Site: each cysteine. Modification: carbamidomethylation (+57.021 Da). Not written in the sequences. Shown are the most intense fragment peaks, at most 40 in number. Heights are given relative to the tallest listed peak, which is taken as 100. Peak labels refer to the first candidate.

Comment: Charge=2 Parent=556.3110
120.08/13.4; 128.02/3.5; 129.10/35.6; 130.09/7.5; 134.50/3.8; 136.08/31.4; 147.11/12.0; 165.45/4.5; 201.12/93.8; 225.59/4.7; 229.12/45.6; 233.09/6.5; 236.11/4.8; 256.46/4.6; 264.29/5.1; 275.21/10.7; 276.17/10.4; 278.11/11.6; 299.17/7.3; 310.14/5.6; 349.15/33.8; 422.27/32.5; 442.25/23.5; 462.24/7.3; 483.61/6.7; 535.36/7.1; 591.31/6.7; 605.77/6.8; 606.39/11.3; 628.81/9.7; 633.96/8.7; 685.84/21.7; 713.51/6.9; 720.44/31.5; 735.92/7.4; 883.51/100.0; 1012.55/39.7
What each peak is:
147.11  y(1)
275.21  y(2)
422.27  y(3)
535.36  y(4)
606.39  y(5)
720.44  y(6)
883.51  y(7)
442.25  y(7)^2
1012.55  y(8)
229.12  b(2)
129.10  y(1)-18
130.09  y(1)-17
201.12  a(2)
276.17  int(FK)
278.11  int(YN)
299.17  int(NAL)
349.15  int(YNA)
462.24  int(YNAL)
120.08  imm. F
136.08  imm. Y
Hits:
#1 VEYNALFKK (99%)
PTMs: none
Intensity explained: 83%
Protein match: AP-1 complex subunit gamma-1 (AP1G1, O43747)
Protein positions: 564-572
Precursor neutral mass: 1110.607 Da
Order not shown by the fragments: none

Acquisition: Sample from Homo sapiens. MS/MS fragmentation: HCD.